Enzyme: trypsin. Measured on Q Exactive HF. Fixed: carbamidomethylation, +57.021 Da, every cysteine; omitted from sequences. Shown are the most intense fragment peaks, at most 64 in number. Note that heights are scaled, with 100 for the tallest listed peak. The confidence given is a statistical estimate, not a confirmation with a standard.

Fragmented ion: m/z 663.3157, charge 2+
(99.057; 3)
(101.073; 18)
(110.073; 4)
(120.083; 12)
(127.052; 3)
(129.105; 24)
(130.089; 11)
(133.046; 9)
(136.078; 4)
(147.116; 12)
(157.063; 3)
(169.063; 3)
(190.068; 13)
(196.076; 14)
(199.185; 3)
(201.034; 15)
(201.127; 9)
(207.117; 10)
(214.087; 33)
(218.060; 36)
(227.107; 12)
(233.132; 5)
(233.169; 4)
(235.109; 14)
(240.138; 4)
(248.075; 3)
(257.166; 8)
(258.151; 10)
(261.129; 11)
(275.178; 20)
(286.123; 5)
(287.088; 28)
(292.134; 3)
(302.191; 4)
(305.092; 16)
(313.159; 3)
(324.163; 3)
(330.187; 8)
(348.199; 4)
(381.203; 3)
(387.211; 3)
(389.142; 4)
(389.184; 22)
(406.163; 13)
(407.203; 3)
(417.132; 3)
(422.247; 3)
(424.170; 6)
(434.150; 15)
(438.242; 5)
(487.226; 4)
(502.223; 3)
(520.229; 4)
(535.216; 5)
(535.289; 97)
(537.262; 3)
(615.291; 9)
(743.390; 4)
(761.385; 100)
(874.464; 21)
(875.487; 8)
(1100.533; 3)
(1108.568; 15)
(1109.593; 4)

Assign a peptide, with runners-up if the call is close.
GCSFLPEPYQK
Est. probability: 0.99

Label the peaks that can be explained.
120.083 = imm(F) | 136.078 = imm(Y) | 147.116 = y1 | 190.068 = a2 | 218.060 = b2 | 235.109 = int(SF) | 305.092 = b3 | 381.203 = y6^2 | 389.184 = int(PYQ) | 434.150 = b4-18 | 438.242 = y3 | 535.289 = y4 | 761.385 = y6 | 874.464 = y7 | 1108.568 = y9

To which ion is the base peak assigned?
At m/z 761.385 the ion is y6, which denotes the last 6 residues (PEPYQK), charge 1+.

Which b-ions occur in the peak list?
b2 and b3.

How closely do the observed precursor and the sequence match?
That is an error of +3.5 ppm, since the calculated m/z is 663.3134.